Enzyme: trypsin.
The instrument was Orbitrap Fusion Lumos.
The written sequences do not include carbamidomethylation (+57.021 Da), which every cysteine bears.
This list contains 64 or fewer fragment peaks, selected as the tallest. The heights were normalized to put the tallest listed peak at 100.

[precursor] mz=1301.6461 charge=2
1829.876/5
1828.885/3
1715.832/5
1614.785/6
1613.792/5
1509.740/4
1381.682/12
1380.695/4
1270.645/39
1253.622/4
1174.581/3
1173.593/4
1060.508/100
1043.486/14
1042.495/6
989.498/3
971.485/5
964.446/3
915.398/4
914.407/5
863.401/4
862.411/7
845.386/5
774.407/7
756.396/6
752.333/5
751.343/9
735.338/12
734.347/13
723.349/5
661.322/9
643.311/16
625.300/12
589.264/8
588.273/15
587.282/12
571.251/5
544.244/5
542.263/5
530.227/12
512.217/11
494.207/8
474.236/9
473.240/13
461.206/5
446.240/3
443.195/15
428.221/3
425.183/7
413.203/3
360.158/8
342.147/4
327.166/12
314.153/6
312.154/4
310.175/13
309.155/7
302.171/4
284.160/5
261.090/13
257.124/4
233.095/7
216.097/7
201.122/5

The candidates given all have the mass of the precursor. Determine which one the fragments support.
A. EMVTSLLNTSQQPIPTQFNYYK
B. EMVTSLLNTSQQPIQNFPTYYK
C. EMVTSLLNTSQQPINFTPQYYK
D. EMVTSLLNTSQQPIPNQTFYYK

Answer: A
Count of matched b and y ions: 17 for A, 14 for B, 14 for C and 14 for D.

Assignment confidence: 99%
Annotated peaks: 201.122 -> internal VT | 216.097 -> internal NT | 233.095 -> a2 | 257.124 -> internal QQ | 261.090 -> b2 | 284.160 -> internal TSL-18 | 302.171 -> internal TSL | 309.155 -> internal PTQ-18 | 310.175 -> y2 | 327.166 -> internal PTQ | 342.147 -> b3-18 | 360.158 -> b3 | 425.183 -> internal FNY | 443.195 -> b4-18 | 461.206 -> b4 | 473.240 -> y3 | 474.236 -> internal PTQF | 530.227 -> b5-18 | 587.282 -> y4 | 588.273 -> internal PTQFN | 643.311 -> b6-18 | 661.322 -> b6 | 734.347 -> y5 | 751.343 -> internal PTQFNY | 756.396 -> b7-18 | 774.407 -> b7 | 845.386 -> y6-17 | 862.411 -> y6 | 971.485 -> y16^2+ | 989.498 -> b9 | 1042.495 -> y8-18 | 1043.486 -> y8-17 | 1060.508 -> y8 | 1173.593 -> y9 | 1253.622 -> y10-17 | 1270.645 -> y10 | 1380.695 -> y11-18 | 1381.682 -> y11-17 | 1509.740 -> y12-17 | 1613.792 -> y13 | 1614.785 -> y13 M+1 | 1828.885 -> y15 | 1829.876 -> y15 M+1